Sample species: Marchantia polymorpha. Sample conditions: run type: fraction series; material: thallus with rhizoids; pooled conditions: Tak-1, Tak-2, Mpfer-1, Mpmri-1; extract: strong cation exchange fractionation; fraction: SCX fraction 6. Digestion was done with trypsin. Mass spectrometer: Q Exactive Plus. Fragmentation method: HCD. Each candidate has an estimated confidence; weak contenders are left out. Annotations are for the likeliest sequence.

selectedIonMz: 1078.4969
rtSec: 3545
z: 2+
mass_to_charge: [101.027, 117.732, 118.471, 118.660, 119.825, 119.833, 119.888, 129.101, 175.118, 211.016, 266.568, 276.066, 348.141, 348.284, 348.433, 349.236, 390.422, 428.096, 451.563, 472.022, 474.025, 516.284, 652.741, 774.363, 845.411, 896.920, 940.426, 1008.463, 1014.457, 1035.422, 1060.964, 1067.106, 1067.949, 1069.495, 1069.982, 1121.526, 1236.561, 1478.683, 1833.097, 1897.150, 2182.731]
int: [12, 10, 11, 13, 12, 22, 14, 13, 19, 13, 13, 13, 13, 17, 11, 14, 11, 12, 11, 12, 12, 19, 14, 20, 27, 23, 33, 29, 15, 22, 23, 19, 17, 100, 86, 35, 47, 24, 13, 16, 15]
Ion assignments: 175.118 [y1 +R] | 516.284 [y5] | 774.363 [y7 +EE] | 845.411 [y8 +A] | 1008.463 [y9 +Y] | 1121.526 [y10 +L] | 1236.561 [y11 +D] | 1478.683 [y13 +NK] | 896.920 [y16++ +AQD] | 940.426 [y17++ +S] | 1035.422 [b9] | 1069.495 [prec-H2O++] | 1069.982 [prec-NH3++]
Match: EFSAQDNKDLYAEEAAAQR (0.99)
PTMs: none
Error: -1.2 ppm
Share of listed intensity explained: 55%
Cleavages seen: 10 of 18
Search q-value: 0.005
Residues whose order the peaks leave open: E1-F2, A4-D6, N7-K8, A15-Q18